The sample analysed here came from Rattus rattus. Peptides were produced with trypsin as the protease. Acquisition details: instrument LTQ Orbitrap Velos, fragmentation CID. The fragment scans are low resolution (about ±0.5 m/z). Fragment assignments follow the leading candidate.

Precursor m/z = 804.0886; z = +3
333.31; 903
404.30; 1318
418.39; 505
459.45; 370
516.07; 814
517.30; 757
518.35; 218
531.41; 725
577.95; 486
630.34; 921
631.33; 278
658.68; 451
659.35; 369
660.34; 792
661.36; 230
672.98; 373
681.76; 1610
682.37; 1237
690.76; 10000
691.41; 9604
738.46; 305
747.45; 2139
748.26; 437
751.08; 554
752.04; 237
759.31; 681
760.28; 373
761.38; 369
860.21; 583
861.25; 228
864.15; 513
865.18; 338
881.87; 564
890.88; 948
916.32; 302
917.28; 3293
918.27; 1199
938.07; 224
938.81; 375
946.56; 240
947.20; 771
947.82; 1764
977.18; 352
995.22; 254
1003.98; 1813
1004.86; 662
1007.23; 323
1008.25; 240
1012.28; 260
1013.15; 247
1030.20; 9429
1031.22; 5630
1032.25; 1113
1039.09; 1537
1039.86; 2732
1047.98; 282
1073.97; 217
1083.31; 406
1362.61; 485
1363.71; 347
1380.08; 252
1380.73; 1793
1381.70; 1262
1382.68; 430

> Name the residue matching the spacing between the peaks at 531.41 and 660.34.
Between the peaks lies a gap of 128.93, matching glutamate (E), for which the residue mass is 129.04.

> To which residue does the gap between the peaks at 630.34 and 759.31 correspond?
Taking the difference yields 128.97, in agreement with glutamate (E), residue mass 129.04.

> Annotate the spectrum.
y3 333.31
y4 404.30
y6 630.34
y7 759.31
y10^2 577.95
y12 1380.73
y12^2 690.76
y13^2 747.45
b1 418.39
b2 531.41
b3 660.34
b5 917.28
b6^2 516.07
b12^2 890.88
b13^2 947.82
b14^2 1003.98
b15^2 1039.86
y12-18^2 681.76
y6 M+1 631.33
b3 M+1 661.36
y7 M+1 760.28
b5 M+1 918.27
y12 M+1 1381.70

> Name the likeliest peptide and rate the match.
1. (+304.21)-LLEEQLPEM(+15.99)M(+15.99)TELLASAR, very strong, 99%

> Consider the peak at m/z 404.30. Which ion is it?
m/z: 404.30 | Ion: y4 | Description: the last 4 residues (ASAR), charge 1+

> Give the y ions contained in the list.
y3, y4, y6, y7, y10, y12 and y13.

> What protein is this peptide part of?
Cap binding complex dependent translation initiation factor (Ctif, D3ZD47, Rattus norvegicus), residues 559 to 576.

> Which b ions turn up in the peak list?
b1, b2, b3, b5, b6, b12, b13, b14 and b15.